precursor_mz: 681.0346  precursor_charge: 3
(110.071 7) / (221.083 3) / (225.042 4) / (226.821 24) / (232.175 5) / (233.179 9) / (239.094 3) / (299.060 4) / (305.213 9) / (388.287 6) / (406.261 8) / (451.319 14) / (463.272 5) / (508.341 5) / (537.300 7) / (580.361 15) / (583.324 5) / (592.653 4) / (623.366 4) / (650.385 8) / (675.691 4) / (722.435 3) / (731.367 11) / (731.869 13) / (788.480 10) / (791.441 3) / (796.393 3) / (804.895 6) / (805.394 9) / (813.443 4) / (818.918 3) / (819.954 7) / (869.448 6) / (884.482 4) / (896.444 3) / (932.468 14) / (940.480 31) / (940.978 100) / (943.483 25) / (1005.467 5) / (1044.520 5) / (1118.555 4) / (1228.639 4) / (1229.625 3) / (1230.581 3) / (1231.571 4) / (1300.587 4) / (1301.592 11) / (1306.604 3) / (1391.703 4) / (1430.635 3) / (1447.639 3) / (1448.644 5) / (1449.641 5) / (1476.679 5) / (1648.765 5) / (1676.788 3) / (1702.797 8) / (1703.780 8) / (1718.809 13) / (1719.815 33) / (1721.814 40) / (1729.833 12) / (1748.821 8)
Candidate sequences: {"[+304.2071]-TMLYAINGGVDEK[+304.2071] + a sodium ion in place of a proton (+21.982 Da) (site open)": "low, 40%"}
Neutral mass: 2040.082 Da
Ions assigned:
305.213,tag ion
406.261,b1
451.319,y1
537.300,b2
580.361,y2
650.385,b3
813.443,b4
884.482,b5
1044.520,y7
1228.639,y9
1391.703,y10

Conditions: Enzymatic digestion was performed using trypsin. Note that the instrument was Orbitrap Fusion Lumos.